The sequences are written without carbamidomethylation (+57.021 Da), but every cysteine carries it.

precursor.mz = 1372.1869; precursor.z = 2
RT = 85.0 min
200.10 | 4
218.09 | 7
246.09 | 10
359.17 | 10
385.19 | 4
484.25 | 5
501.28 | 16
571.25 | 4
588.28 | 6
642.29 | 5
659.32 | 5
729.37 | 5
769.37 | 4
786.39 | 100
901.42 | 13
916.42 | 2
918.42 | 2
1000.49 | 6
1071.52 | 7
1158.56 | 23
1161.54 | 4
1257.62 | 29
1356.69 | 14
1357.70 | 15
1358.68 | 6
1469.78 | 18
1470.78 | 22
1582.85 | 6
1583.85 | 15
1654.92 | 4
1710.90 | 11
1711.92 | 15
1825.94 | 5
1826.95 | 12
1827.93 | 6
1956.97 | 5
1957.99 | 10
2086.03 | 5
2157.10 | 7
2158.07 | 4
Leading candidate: NMITGAAQMDGAILVVSAVDGPMPQTR, probability 99%
Monoisotopic mass: 2742.3503 Da
Precursor mass error: +3.3 ppm
Share of listed intensity explained: 82%
Bond coverage: 18 of 26
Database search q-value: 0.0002
Precursor neutral mass: 2742.359 Da
Residues the ladder does not order: N1-M2, T4-A6, G11-A12, P22-M23, P24-R27
Fragment ions:
200.10 | 4 = AQ internal
218.09 | 7 = a2
246.09 | 10 = b2
359.17 | 10 = b3
385.19 | 4 = ?
484.25 | 5 = y4-17
501.28 | 16 = y4
571.25 | 4 = b6-17
588.28 | 6 = b6
642.29 | 5 = b7-17
659.32 | 5 = b7
729.37 | 5 = y6
769.37 | 4 = b8-18
786.39 | 100 = y7
901.42 | 13 = y8
916.42 | 2 = ?
918.42 | 2 = b9
1000.49 | 6 = y9
1071.52 | 7 = y10
1158.56 | 23 = y11
1161.54 | 4 = ?
1257.62 | 29 = y12
1356.69 | 14 = y13
1357.70 | 15 = y13 13C
1358.68 | 6 = ?
1469.78 | 18 = y14
1470.78 | 22 = y14 13C
1582.85 | 6 = y15
1583.85 | 15 = ?
1654.92 | 4 = ?
1710.90 | 11 = y17
1711.92 | 15 = ?
1825.94 | 5 = y18
1826.95 | 12 = ?
1827.93 | 6 = ?
1956.97 | 5 = y19
1957.99 | 10 = b20
2086.03 | 5 = ?
2157.10 | 7 = ?
2158.07 | 4 = ?

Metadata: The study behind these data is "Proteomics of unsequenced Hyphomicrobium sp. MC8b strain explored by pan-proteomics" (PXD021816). The sample originates from Hyphomicrobium sp. MC8b. Conditions of this sample: strain: MC8b; material: cells; medium: mineral minimal medium; time: exponential phase; genome: PRJEB40967. Digestion protease: trypsin. The peptides were measured on Q Exactive HF.